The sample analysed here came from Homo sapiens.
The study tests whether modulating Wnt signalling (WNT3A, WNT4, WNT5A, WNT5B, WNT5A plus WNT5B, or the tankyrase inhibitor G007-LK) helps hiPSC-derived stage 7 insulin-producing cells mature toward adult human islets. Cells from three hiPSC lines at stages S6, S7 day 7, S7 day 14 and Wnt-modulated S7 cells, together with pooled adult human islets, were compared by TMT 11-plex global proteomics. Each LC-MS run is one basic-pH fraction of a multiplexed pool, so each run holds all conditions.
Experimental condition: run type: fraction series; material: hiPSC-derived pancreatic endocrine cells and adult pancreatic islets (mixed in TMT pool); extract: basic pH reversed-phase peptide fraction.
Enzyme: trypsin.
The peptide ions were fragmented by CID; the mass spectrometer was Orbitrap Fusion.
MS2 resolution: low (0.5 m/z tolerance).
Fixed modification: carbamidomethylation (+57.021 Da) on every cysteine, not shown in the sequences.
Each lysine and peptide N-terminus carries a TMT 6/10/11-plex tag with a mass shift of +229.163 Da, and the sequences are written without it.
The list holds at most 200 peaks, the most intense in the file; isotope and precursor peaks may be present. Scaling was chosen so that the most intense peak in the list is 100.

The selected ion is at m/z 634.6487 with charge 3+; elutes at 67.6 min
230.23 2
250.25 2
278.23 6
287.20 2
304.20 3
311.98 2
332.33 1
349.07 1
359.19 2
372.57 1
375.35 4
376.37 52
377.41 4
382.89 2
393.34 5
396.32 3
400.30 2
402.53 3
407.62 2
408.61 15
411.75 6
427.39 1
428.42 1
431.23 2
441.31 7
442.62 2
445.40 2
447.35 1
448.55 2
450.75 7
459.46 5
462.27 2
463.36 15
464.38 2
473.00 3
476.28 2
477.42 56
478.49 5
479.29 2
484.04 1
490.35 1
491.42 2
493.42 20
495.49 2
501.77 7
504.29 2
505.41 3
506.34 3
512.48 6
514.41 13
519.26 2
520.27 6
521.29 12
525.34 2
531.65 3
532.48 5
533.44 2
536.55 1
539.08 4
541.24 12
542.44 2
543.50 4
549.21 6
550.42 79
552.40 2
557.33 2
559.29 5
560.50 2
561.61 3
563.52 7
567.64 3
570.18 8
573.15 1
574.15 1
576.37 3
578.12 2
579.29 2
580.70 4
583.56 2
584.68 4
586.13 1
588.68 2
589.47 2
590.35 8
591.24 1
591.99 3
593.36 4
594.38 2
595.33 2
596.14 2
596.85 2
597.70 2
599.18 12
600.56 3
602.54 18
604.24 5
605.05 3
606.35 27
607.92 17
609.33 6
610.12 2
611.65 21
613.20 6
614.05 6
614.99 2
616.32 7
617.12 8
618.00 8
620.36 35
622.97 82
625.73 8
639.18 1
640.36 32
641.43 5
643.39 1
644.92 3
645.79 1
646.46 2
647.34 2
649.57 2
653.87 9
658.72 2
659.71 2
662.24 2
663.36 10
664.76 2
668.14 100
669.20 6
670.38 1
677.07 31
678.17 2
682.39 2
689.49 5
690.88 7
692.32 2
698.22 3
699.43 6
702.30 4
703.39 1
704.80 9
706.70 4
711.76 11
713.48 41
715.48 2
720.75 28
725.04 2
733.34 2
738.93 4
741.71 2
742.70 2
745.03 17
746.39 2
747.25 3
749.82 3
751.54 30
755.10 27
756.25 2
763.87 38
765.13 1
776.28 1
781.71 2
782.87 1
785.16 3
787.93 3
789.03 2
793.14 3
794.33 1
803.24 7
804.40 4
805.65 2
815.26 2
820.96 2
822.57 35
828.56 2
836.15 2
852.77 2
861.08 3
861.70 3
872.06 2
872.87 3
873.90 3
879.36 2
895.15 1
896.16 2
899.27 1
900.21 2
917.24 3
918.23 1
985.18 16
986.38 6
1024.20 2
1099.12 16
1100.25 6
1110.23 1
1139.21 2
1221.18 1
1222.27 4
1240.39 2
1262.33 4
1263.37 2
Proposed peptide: DYNEAYNYYTK
Confidence in the match: 99%
Next best: nothing close
Chemical formula: C82[13C]8H126N16[15N]2O27
Calculated monoisotopic mass: 1900.9249 Da
Mass error: -0.3 ppm
Order not shown by the fragments: D1-E4
Interpreted peaks:
y1: 376.37
y1 iso1: 377.41
y2: 477.42
y2 iso1: 478.49
b6++: 493.42
y6++ or b7-H2O++: 541.24
b7++: 550.42
b8-H2O++: 622.97
y3: 640.36
y3 iso1: 641.43
b9++: 713.48
b4: 751.54
b10-H2O++: 755.10
b10++: 763.87
b5: 822.57